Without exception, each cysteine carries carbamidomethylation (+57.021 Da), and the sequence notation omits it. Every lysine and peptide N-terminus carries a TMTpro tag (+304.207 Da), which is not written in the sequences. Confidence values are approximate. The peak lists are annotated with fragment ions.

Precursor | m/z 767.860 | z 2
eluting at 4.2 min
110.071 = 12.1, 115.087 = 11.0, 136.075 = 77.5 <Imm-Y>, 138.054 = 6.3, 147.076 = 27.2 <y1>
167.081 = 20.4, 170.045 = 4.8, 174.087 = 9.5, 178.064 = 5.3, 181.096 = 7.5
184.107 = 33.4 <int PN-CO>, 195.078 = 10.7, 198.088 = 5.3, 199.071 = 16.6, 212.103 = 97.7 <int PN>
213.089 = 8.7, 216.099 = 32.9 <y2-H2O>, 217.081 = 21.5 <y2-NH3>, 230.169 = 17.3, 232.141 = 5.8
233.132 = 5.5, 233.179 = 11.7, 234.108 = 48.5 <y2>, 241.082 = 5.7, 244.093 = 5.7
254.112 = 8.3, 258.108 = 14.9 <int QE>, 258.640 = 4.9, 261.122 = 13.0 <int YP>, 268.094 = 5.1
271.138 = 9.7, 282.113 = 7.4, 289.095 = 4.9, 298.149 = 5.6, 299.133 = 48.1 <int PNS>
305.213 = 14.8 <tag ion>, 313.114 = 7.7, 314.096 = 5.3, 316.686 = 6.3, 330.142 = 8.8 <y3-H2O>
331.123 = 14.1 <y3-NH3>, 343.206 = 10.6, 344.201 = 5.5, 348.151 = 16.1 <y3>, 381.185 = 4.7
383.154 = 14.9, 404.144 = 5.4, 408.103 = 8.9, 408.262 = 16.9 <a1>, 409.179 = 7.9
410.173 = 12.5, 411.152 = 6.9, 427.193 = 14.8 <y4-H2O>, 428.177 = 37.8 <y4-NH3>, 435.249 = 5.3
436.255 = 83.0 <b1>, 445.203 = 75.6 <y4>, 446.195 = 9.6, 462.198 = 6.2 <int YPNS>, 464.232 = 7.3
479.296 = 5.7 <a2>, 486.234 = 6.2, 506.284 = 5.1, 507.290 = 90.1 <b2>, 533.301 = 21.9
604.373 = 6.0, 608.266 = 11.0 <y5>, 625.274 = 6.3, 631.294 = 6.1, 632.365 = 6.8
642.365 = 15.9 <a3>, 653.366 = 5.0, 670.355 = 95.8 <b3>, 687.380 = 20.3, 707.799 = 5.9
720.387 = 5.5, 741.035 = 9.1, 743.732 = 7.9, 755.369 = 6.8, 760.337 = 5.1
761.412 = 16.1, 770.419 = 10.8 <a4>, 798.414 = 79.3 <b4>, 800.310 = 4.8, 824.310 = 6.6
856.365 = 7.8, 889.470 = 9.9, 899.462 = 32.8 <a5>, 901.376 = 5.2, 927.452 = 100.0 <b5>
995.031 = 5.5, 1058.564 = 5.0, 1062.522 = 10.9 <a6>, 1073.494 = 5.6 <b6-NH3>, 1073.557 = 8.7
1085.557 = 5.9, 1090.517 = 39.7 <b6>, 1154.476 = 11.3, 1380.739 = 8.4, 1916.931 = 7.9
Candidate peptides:
* MAYQEYPNSQ: secure, 99%
PTMs: only the fixed ones
Theoretical neutral mass: 1533.7094 Da
Explained intensity: 68%
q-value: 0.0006
Organism: Homo sapiens
Precursor neutral mass: 1533.705 Da
Order not shown by the fragments: none

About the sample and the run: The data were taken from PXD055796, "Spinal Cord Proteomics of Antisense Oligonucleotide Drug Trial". Sample origin: Homo sapiens. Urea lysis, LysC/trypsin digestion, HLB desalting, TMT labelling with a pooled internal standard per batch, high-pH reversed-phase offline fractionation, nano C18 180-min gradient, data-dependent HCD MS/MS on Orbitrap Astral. The enzyme used for digestion was trypsin. Precursors were fragmented using HCD; instrument: Orbitrap Astral.